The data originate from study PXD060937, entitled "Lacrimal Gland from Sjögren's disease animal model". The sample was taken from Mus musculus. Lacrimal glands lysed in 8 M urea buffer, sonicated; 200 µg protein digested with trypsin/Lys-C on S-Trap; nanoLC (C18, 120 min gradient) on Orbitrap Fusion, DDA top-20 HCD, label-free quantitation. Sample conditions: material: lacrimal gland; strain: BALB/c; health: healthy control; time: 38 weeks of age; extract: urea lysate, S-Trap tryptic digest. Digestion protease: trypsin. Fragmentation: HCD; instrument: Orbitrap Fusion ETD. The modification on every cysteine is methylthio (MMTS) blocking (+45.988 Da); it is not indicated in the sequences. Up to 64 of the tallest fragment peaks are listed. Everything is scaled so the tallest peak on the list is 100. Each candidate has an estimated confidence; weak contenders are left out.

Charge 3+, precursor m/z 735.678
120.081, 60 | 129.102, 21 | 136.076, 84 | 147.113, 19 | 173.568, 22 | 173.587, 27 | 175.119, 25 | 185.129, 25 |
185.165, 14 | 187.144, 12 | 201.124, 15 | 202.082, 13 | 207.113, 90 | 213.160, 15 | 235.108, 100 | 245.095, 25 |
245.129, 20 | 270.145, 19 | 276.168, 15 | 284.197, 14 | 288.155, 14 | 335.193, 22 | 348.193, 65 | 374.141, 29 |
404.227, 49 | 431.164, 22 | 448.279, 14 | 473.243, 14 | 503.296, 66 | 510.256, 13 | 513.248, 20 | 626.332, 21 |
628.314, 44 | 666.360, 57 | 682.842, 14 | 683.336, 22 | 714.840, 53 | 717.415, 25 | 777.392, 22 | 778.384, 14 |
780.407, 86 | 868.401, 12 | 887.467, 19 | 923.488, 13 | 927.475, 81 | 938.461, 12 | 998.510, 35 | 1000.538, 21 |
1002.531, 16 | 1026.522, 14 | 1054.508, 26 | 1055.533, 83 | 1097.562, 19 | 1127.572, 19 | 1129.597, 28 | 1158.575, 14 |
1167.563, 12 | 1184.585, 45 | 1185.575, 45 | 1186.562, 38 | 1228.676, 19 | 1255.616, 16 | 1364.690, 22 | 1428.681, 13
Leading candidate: AYLVSNEPM(+15.99)EGAFNYVQTR
Estimated confidence: 99%
Modifications: oxidation on M9
Calculated monoisotopic mass: 2204.0208 Da
Explained intensity: 60%
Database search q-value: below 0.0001
Protein's organism: Mus musculus
Order not shown by the fragments: A1-Y2, V4-E7, P8-M9
Peak annotations:
mz,ion
120.081,imm. F
136.076,imm. Y
175.119,y1
185.165,internal LV-CO
202.082,internal SN
207.113,a2
213.160,internal LV
235.108,b2
245.095,internal PM(+15.99)
276.168,y2
348.193,b3
374.141,internal EPM(+15.99)
404.227,y3
431.164,internal PM(+15.99)EG
503.296,y4
666.360,y5
682.842,y12-CH4SO++
714.840,y12++
777.392,b7
780.407,y6
927.475,y7
998.510,y8
1055.533,y9
1167.563,y10-NH3
1184.585,y10
1428.681,y12